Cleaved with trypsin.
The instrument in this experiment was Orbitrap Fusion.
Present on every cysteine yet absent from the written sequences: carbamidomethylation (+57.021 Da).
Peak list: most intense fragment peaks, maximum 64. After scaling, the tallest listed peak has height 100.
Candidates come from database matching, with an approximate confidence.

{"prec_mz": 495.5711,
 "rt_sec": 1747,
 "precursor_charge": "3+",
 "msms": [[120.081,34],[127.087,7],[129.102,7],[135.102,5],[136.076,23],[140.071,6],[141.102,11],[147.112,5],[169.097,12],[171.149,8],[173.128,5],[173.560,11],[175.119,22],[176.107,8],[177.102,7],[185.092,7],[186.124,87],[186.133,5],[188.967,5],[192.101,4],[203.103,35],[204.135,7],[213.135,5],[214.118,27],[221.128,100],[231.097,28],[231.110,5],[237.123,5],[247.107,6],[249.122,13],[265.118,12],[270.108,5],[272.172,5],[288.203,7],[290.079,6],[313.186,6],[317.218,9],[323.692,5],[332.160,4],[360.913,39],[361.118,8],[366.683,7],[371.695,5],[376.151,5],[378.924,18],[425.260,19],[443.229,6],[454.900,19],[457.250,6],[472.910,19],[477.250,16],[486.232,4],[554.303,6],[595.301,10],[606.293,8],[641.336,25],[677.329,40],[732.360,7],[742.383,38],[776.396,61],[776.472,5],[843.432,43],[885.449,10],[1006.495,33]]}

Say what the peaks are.
immonium F = 120.081, immonium Y = 136.076, y1 = 175.119, y3++ = 213.135, a2 = 221.128, b2-H2O = 231.110, b2 = 249.122, y2 = 288.203, b3-H2O = 332.160, y6++ = 371.695, y3 = 425.260, y4 = 554.303, y5 = 641.336, y6 = 742.383, y7 = 843.432, y8 = 1006.495

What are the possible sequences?
TFTEYTTSEHIR [secure]

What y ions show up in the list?
y1, y2, y3, y4, y5, y6, y7 and y8.

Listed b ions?
b2.